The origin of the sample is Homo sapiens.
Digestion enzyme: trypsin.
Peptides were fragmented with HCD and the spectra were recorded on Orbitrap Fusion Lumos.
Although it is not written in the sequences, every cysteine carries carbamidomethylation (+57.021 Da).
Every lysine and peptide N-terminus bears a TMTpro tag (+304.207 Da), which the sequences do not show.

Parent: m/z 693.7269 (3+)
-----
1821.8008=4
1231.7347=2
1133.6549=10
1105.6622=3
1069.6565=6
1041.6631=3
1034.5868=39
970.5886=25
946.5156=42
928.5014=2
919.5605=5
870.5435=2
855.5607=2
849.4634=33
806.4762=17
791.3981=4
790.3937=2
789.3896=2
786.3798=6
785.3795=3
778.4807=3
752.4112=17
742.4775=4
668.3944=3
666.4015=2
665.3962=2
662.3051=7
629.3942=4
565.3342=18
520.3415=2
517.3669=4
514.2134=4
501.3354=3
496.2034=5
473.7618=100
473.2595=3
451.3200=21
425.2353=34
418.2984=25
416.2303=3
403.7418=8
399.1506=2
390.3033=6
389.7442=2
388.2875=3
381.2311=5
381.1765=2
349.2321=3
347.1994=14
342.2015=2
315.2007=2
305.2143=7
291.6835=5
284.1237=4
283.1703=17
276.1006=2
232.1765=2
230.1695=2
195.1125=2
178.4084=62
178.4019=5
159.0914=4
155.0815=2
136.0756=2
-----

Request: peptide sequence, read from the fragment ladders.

The neutral mass of the precursor (m/z 693.7269, 3+) is 2078.159 Da.

y ladder as read from the C-terminus, with water plus a proton (19.018) as the base:
y1 451.3200: +432.3022 = K(+304.21)
y 752.4112: +301.0912 = maybe D + W; order not shown
y 849.4634: +97.0522 = P
y 946.5156: +97.0522 = P
The gap from the last y ion to the whole peptide (MH+) is 1132.65, which corresponds to a gap that this step does not resolve

b series | from N-terminus | start H+ (1.007):
b1 418.2984: +417.2911 = L/I with the terminal +304.21
b2 565.3342: +147.0358 = M(+15.99)
b4 806.4762: +241.1420 = maybe L/I + Q; order not shown
b5 919.5605: +113.0843 = L/I
b6 1034.5868: +115.0263 = D
b7 1133.6549: +99.0681 = V

These singly charged ions give only part of the sequence: LM[+15.9949](241.1420 Da)LDVPP(301.0912 Da)K. Each L may be isoleucine.

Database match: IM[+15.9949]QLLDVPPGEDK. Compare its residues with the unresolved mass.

241.1420: QL, 241.143 by calculation
301.0912: GED, 301.091 by calculation
Calculated mass 2078.158 Da; observed 2078.159 Da.

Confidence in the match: 99%
Peaks accounted for: y(1) = 451.3200; y(4) = 752.4112; y(5) = 849.4634; y(5)²⁺ = 425.2353; y(6) = 946.5156; y(6)²⁺ = 473.7618; b(1) = 418.2984; b(2) = 565.3342; b(4) = 806.4762; b(5) = 919.5605; b(6) = 1034.5868; b(7) = 1133.6549; y(5)-H2O²⁺ = 416.2303; y(6)-H2O = 928.5014; b(2)-CH4SO = 501.3354; b(3)-CH4SO = 629.3942; b(4)-CH4SO = 742.4775; b(5)-CH4SO = 855.5607; b(6)-CH4SO = 970.5886; b(7)-CH4SO = 1069.6565; a(1) = 390.3033; a(3) = 665.3962; a(4) = 778.4807; a(7) = 1105.6622; PG internal = 155.0815; PP internal = 195.1125; M[+15.9949]Q internal = 276.1006; PGE internal = 284.1237; LLD internal = 342.2015; PPGE internal = 381.1765; PGED internal = 399.1506; PPGED internal = 496.2034; cleaved tag = 305.2143